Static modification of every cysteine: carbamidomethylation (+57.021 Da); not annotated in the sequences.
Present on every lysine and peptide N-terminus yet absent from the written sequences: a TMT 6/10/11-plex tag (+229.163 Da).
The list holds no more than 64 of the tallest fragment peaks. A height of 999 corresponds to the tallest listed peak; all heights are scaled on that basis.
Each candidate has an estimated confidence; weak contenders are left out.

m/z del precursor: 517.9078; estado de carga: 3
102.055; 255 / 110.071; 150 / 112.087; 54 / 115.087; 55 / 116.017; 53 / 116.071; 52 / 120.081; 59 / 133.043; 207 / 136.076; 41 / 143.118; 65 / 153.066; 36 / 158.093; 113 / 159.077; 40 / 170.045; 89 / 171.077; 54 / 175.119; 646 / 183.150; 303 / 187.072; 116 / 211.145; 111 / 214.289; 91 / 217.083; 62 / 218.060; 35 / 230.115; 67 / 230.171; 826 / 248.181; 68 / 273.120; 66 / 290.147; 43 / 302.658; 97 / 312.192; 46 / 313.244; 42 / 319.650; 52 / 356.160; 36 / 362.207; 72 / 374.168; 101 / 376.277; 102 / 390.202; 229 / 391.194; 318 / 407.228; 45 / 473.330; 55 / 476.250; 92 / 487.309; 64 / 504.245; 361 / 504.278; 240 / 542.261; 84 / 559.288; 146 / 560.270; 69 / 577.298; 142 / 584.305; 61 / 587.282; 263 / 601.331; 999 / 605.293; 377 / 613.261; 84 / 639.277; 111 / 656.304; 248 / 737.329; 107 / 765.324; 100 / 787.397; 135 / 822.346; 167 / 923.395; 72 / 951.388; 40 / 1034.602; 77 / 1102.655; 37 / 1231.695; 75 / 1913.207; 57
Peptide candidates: {"CNTCGEPITDR": "99%"}
Theoretical neutral mass: 1550.7020 Da | Intensity explained: 74% | Cleavages seen: 10 of 10 | Measured neutral mass: 1550.702 Da | Order taken from the database: none
Fragment matches: [(102.055, "immonium E"), (112.087, "immonium R-NH3"), (133.043, "immonium C(cam)"), (158.093, "y1-NH3+"), (159.077, "int GE-CO"), (175.119, "y1+"), (183.150, "int PI-CO"), (187.072, "int GE"), (211.145, "int PI"), (217.083, "int TD"), (218.060, "int CG"), (230.171, "whole tag"), (273.120, "y2-NH3+"), (290.147, "y2+"), (312.192, "int PIT"), (362.207, "a1+"), (374.168, "y3-NH3+"), (390.202, "b1+"), (391.194, "y3+"), (476.250, "a2+"), (504.245, "b2+"), (504.278, "y4+"), (577.298, "a3+"), (584.305, "y5-NH3+"), (587.282, "b3-H2O+"), (601.331, "y5+"), (605.293, "b3+"), (737.329, "a4+"), (765.324, "b4+"), (787.397, "y7+"), (822.346, "b5+"), (923.395, "a6+"), (951.388, "b6+")]

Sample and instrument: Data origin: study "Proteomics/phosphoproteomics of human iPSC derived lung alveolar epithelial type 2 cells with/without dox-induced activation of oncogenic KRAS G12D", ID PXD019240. The sample analysed here came from Homo sapiens. Experimental condition: strain: iPSC line with NKX2-1 GFP and SFTPC tdTomato reporters; material: iPSC-derived alveolar epithelial type 2 cells; genotype: doxycycline-inducible KRAS G12D in AAVS1; extract: whole proteome; tmt mix: doxycycline vs vehicle. Digestion enzyme: trypsin. MS instrument: Q Exactive HF-X. Fragment peaks have been charge-reduced to 1+ wherever their charge could be determined.